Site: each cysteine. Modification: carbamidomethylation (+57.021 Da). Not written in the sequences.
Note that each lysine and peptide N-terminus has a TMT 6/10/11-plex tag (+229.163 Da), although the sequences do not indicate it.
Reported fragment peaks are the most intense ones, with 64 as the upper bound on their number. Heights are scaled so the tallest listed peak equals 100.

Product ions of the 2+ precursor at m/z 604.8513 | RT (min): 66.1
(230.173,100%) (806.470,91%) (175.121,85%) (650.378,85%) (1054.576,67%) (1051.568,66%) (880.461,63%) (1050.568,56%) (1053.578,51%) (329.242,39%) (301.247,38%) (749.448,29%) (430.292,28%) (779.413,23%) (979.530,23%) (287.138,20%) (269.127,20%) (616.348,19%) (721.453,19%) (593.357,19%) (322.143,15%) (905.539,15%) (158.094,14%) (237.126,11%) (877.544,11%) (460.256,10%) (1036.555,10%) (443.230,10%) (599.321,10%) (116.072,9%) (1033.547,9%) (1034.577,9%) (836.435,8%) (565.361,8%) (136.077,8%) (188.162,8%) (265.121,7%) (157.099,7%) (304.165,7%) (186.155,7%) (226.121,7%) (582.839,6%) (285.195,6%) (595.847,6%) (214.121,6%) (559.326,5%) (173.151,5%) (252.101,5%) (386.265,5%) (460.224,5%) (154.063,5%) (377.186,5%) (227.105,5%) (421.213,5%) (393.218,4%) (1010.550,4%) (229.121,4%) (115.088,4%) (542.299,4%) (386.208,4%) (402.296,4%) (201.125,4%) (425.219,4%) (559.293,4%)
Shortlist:
  VTYGVGVER [99%]
PTMs: only the fixed ones | Precursor mass error: +9.6 ppm | Explained intensity: 68% | Cleavages seen: 8 of 8 | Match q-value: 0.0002 | Source protein: Large ribosomal subunit protein bL19 (rplS, B8FRL1) | Location: 63-71 | Taxon: Desulfitobacterium hafniense
Identified fragments: 175.121 (y1 +R), 304.165 (y2 +E), 460.256 (y4 +GV), 559.326 (y5 +V), 616.348 (y6 +G), 779.413 (y7 +Y), 880.461 (y8 +T), 329.242 (b1 +V), 430.292 (b2 +T), 593.357 (b3 +Y), 650.378 (b4 +G), 749.448 (b5 +V), 806.470 (b6 +G), 905.539 (b7 +V), 1034.577 (b8 +E), 158.094 (y1-NH3), 287.138 (y2-NH3), 386.208 (y3-NH3), 443.230 (y4-NH3), 542.299 (y5-NH3), 599.321 (y6-NH3), 301.247 (a1), 402.296 (a2), 565.361 (a3), 721.453 (a5), 877.544 (a7), 595.847 (precursor-H2O^2), 157.099 (GV internal), 201.125 (VE-CO internal), 214.121 (GVG internal), 229.121 (VE internal), 237.126 (TY-CO internal), 265.121 (TY internal), 322.143 (TYG internal), 377.186 (YGVG internal), 421.213 (TYGV internal), 136.077 (imm(Y)), 230.173 (tag ion)

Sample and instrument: Biological source: Desulfitobacterium hafniense DCB-2. Experimental condition: strain: DCB-2; material: cells; extract: OFF-Gel peptide fraction; fraction: 07. Protease for the digest: trypsin. The mass spectrometer used was Orbitrap Fusion Lumos, with HCD as the fragmentation method.